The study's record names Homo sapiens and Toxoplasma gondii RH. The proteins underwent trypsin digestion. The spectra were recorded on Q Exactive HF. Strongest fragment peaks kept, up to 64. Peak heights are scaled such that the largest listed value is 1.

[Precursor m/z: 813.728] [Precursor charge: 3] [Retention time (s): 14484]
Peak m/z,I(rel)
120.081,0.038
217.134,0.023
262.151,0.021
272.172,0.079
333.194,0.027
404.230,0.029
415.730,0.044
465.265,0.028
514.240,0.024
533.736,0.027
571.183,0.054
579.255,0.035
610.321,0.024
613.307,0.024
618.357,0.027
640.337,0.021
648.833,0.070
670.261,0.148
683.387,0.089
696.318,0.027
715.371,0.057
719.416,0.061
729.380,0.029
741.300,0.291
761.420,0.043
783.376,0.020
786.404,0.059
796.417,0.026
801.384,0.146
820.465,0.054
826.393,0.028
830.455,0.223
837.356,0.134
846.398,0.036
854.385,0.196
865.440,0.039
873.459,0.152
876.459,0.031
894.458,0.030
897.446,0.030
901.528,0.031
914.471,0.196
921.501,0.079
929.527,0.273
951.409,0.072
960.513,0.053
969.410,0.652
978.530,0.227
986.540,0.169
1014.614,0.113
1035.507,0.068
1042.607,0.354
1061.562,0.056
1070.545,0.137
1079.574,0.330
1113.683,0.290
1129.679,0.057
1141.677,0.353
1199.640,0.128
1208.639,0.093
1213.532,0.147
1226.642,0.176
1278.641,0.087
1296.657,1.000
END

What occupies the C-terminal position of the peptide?
Lysine (K).

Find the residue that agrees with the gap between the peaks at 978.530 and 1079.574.
Peak-to-peak difference 101.044; matches threonine (T), residue mass 101.048.

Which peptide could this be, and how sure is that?
DASHC[+57.0215]VAIDPFFTGTTTTLAWK (99%)

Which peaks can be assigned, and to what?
{"120.081": "F immonium", "333.194": "y2", "404.230": "y3", "533.736": "b10++", "618.357": "y5", "670.261": "b6", "719.416": "y6", "741.300": "b7", "820.465": "y7", "826.393": "a8", "854.385": "b8", "876.459": "y16-H2O++", "921.501": "y8", "951.409": "b9-H2O", "960.513": "y9-H2O", "969.410": "b9", "978.530": "y9", "1061.562": "y10-H2O", "1079.574": "y10", "1208.639": "y11-H2O", "1213.532": "b11", "1226.642": "y11"}
Likely interfering peptide: RVGEIQFVLVPEGVLSTVHDSR/3 at m/z 813.11, with y2 262.151, y4 514.240, y5 613.307, b6 683.387, y7 801.384, b7 830.455, y8 914.471, b8 929.527, b9 1042.607, b10 1141.677, y12 1296.657